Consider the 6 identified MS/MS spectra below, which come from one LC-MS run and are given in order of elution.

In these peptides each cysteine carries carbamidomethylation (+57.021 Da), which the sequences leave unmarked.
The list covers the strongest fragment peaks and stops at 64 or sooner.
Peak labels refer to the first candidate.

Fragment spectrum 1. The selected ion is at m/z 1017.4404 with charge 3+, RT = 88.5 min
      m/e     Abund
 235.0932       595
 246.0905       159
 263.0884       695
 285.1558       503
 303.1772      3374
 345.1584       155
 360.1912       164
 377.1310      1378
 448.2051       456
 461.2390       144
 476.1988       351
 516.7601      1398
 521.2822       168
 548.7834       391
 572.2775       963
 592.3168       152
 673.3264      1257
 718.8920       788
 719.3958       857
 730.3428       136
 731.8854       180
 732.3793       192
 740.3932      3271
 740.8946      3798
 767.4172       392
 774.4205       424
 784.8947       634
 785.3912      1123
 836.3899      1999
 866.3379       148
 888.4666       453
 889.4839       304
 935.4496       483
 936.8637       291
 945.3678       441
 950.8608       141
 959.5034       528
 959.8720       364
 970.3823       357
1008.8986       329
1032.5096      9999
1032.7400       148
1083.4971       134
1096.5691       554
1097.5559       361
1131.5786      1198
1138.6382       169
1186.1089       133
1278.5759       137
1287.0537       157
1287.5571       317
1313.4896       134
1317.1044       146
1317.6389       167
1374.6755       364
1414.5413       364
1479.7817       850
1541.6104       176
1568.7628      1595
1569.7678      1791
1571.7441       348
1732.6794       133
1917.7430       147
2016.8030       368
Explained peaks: y2 = 303.18; y5 = 572.28; y6 = 673.33; y7 = 836.39; y8 = 935.45; y9 = 1032.51; y9^2 = 516.76; y10 = 1131.58; y12 = 1374.68; y22^2 = 1287.05; b2 = 263.09; b3 = 377.13; b4 = 476.20; b15^2 = 866.34; b16 = 1917.74; b17 = 2016.80; b17^2 = 1008.90; b13-H2O = 1541.61; b16-NH3^2 = 950.86; a2 = 235.09; a4 = 448.21; int. MN = 246.09; int. MNV = 345.16; int. PVY = 360.19; int. PVYT = 461.24; y22^2 iso1 = 1287.56
Best match: MMNVENNDVHQCSDGWVPVYTGPDQR picked at isotope +2 (prob. 0.90)
Theoretical neutral mass: 3047.2960 Da; Matched intensity: 54%; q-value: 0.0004

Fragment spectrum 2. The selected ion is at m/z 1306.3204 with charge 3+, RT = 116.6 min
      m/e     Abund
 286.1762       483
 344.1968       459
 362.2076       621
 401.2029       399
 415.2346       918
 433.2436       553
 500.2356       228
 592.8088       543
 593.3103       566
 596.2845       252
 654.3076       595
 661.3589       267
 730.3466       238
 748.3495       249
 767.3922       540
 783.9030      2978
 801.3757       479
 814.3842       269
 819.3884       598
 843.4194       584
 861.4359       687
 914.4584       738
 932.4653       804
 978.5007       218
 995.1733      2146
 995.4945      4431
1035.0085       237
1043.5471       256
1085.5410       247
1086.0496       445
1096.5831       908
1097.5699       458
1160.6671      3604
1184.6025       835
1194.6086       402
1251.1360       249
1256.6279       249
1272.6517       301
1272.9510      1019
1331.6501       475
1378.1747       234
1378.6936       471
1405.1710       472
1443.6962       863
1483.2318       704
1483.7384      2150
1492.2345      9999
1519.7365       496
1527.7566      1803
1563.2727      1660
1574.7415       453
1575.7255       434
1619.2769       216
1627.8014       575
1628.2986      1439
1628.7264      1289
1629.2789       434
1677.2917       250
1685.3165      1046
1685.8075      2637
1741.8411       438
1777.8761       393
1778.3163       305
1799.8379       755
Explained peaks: y10 = 1184.60; y10^2 = 592.81; y14^2 = 783.90; y19^2 = 1035.01; y20^2 = 1085.54; y22^2 = 1194.61; y23^2 = 1251.14; y26^2 = 1443.70; y27^2 = 1492.23; y29^2 = 1563.27; y30^2 = 1627.80; y31^2 = 1685.32; y32^2 = 1741.84; b3 = 362.21; b4 = 433.24; b6 = 661.36; b8 = 861.44; b9 = 932.47; b14 = 1527.76; y27-H2O^2 = 1483.23; y27-NH3^2 = 1483.74; y30-NH3^2 = 1619.28; b3-H2O = 344.20; b4-H2O = 415.23; b8-H2O = 843.42; b9-H2O = 914.46; int. TAL = 286.18; int. TALD = 401.20; int. PPQCI = 596.28; y10^2 iso1 = 593.31; y20^2 iso1 = 1086.05; y30^2 iso1 = 1628.30; y31^2 iso1 = 1685.81
Best match: LFTALDEAAPPQCIFATNTSSIPVADISSVTNRHDR picked at isotope +2 (prob. 0.90)
Theoretical neutral mass: 3913.9269 Da; Matched intensity: 61%; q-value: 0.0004

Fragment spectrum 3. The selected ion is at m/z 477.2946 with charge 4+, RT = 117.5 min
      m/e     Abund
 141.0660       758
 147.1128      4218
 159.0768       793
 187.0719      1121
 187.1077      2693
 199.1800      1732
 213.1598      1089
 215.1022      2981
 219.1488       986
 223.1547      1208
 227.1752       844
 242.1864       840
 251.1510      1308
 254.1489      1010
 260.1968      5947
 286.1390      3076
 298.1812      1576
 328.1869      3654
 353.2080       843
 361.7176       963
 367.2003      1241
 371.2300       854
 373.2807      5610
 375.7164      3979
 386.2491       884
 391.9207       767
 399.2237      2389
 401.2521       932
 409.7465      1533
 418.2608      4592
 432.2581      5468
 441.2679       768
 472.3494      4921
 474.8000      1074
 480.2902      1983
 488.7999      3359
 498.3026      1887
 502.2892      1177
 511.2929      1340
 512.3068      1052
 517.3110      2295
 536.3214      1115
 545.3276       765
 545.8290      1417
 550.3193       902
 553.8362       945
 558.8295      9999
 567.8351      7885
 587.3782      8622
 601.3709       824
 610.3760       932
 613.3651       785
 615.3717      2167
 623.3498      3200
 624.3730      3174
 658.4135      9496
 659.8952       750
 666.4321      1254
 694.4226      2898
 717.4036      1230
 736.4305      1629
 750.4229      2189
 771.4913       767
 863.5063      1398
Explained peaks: y1 = 147.11; y2 = 260.20; y3 = 373.28; y4 = 472.35; y5 = 587.38; y6 = 658.41; y7 = 771.49; y7^2 = 386.25; b6 = 613.37; b7 = 750.42; b7^2 = 375.72; b8 = 863.51; b8^2 = 432.26; b9^2 = 488.80; b10^2 = 517.31; b11^2 = 567.84; b12^2 = 624.37; b13^2 = 659.90; b14^2 = 717.40; y2-H2O = 242.19; b6-H2O^2 = 298.18; b7-NH3^2 = 367.20; b9-NH3^2 = 480.29; b11-H2O^2 = 558.83; b12-H2O^2 = 615.37; int. GT-H2O = 141.07; int. GT = 159.08; int. AD = 187.07; int. DV-CO = 187.11; int. II-CO = 199.18; int. VL = 213.16; int. DV = 215.10; int. LH-CO = 223.15; int. II = 227.18; int. LH = 251.15; int. ADV = 286.14; int. DVL = 328.19; int. LADV = 399.22; int. DVLL = 441.27
Best match: KKDGALHIIGTLADVLLK picked at isotope +1 (prob. 0.99)
Theoretical neutral mass: 1904.1459 Da; Matched intensity: 77%; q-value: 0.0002

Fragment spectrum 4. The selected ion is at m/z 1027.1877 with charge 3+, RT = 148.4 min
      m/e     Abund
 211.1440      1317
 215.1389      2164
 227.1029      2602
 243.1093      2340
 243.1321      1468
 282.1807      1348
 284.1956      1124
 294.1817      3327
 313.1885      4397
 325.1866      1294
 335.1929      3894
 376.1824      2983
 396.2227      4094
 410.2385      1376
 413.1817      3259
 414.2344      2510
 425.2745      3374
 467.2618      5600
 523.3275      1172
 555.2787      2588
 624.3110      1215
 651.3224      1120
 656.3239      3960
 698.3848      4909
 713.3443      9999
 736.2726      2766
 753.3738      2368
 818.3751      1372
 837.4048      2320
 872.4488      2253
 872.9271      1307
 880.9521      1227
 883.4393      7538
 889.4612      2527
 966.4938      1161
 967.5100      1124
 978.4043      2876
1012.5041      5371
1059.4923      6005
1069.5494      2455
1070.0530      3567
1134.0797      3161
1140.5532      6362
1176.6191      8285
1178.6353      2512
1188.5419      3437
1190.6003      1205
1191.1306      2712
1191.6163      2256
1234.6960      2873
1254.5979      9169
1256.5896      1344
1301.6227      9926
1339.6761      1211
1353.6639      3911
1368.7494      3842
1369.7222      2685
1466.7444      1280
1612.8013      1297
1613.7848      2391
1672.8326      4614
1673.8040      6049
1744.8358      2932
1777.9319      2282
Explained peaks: y3 = 335.19; y5 = 555.28; y6 = 656.32; y7 = 713.34; y9 = 883.44; y10 = 1012.50; y12 = 1140.55; y13 = 1254.60; y14 = 1353.66; y15 = 1466.74; y18 = 1777.93; y18^2 = 889.46; b2 = 243.13; b6 = 818.38; b7 = 978.40; b9 = 1188.54; b10 = 1301.62; b13 = 1612.80; y18-NH3^2 = 880.95; a2 = 215.14; int. PI = 211.14; int. EP = 227.10; int. NGA = 243.11; int. PEW = 413.18; int. IIPT = 425.27; int. PEWYC = 736.27
Best match: IEPEWYCPIIPTILVNGAEGIGTGYSTK picked at isotope +1 (prob. 0.99)
Theoretical neutral mass: 3077.5420 Da; Matched intensity: 48%; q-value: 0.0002

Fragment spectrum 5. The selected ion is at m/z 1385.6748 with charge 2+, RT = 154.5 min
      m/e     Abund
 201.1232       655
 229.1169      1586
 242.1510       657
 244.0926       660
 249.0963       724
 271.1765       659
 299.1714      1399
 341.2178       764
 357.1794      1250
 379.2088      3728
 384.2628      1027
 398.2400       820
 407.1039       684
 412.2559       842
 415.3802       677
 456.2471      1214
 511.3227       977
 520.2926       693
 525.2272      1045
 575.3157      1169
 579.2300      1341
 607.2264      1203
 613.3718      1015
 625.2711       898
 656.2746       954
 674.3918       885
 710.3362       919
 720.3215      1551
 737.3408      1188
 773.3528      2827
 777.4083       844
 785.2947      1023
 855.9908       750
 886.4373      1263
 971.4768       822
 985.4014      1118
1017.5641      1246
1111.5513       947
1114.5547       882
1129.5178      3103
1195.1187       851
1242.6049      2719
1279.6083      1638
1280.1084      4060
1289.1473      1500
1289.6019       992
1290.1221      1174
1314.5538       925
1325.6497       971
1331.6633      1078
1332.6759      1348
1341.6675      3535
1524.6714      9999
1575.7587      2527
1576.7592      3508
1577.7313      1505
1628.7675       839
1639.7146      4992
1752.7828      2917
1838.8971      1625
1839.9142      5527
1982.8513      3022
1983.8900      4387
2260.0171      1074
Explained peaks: y3 = 379.21; y5 = 625.27; y6 = 785.29; y11 = 1314.55; y13 = 1524.67; y14 = 1639.71; y15 = 1752.78; y17 = 1982.85; b4 = 299.17; b5 = 412.26; b6 = 511.32; b7 = 674.39; b10 = 1017.56; a4 = 271.18; a5 = 384.26; int. LGA = 242.15; int. GAIV = 341.22; int. CMD = 407.10
Best match: GLGAIVYITEIDPICGLQACMDGFR picked at isotope +1 (prob. 0.99)
Theoretical neutral mass: 2768.3336 Da; Matched intensity: 34%; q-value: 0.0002

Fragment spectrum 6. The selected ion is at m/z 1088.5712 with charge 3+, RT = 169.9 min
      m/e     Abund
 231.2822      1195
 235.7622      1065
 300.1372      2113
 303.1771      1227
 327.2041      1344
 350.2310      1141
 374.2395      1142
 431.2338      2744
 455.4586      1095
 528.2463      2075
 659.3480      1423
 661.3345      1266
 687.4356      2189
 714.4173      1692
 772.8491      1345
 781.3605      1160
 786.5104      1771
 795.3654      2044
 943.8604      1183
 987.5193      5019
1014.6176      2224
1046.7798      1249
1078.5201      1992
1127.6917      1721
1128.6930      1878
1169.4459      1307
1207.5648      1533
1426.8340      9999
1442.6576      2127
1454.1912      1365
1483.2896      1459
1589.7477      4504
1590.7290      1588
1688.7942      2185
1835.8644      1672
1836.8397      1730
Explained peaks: y4 = 374.24; y7 = 687.44; y8 = 786.51; y10 = 1014.62; y11 = 1127.69; y14 = 1426.83; b3 = 327.20; b13 = 1442.66; b14^2 = 795.37; b15 = 1688.79; b16 = 1835.86; int. PMA = 300.14; int. PMALD = 528.25; y11 iso1 = 1128.69
Best match: VNLIGEHTDYNEGFVFPMALDLVTVIVGAK picked at isotope +2 (prob. 0.90)
Theoretical neutral mass: 3260.6791 Da; Matched intensity: 47%; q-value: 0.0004

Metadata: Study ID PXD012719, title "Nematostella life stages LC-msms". The material is from Nematostella vectensis. Digestion: trypsin. Acquisition details: instrument Q Exactive, fragmentation HCD.